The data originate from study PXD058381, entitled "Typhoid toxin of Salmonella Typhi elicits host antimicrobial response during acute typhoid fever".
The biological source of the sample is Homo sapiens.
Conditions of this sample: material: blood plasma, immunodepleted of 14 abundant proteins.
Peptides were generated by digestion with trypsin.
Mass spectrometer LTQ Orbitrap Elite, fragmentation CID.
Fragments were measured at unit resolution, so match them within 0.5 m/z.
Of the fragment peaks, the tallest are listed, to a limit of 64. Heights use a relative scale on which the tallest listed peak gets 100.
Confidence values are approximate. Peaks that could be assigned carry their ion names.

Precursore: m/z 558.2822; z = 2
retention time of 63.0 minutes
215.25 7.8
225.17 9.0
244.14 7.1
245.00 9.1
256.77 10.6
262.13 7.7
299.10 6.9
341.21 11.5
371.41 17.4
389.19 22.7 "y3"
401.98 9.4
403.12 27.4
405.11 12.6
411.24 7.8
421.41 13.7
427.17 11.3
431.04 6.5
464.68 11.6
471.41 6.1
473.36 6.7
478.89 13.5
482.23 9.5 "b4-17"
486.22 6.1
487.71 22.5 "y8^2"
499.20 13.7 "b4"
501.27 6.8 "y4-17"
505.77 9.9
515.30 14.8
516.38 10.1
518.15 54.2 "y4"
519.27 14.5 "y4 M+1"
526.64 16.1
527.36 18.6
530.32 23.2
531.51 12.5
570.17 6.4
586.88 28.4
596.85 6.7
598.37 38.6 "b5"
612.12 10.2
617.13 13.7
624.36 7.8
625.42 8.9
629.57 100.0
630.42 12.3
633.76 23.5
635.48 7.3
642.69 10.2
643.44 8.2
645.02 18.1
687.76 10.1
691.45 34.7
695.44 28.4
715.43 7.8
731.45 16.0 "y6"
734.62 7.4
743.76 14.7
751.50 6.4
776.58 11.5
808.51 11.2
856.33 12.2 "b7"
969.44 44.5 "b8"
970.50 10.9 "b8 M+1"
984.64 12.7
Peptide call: [+27.9949]-IDQNVEELK
Confidence: 90%
Could also be: n/a
Mods: formylation on the N-terminus; Chemical formula: C47H78N12O19; Monoisotopic mass: 1114.5506 Da; Cleavages seen: 7 of 8; Organism: Homo sapiens